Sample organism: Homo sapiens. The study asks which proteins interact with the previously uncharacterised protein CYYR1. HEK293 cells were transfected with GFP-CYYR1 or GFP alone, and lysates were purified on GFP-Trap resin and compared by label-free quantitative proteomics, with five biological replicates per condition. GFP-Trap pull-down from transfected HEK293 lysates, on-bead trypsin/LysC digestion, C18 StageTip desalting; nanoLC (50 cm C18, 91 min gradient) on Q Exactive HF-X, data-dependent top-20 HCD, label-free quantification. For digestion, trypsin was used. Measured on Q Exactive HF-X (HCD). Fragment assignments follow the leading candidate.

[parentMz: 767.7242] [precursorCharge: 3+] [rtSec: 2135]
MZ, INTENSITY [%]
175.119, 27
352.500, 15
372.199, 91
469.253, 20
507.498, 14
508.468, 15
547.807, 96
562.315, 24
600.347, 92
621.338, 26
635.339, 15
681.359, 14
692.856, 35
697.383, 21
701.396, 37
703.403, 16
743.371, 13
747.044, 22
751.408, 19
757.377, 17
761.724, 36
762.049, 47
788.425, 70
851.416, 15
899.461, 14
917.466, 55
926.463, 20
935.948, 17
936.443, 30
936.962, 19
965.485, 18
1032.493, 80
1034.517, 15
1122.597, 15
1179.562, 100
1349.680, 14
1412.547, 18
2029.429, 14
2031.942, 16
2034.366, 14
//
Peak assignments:
- 1179.562: y(10)
- 600.347: y(5)
- 372.199: b(3)
- 1032.493: y(9)
- 788.425: y(7)
- 917.466: y(8)
- 762.049: prec-NH3 3+
- 701.396: y(6)
- 761.724: prec-H2O 3+
- 692.856: b(14) 2+
- 175.119: y(1)
- 469.253: b(4)
- 965.485: y(19) 2+
- 757.377: b(15) 2+
- 635.339: b(13) 2+
- 851.416: b(17) 2+
- 1122.597: b(12)
- 899.461: y(8)-H2O
- 1349.680: y(12)
Peptide call: RTNPPGGKGSGIFDESTPVQTR, strong, 90%
Elemental formula: C97H157N31O34; Mass error: -0.1 ppm; Explained intensity: 64%; Bonds covered: 10 of 21; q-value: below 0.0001; Taxon: Homo sapiens; Measured neutral mass: 2300.151 Da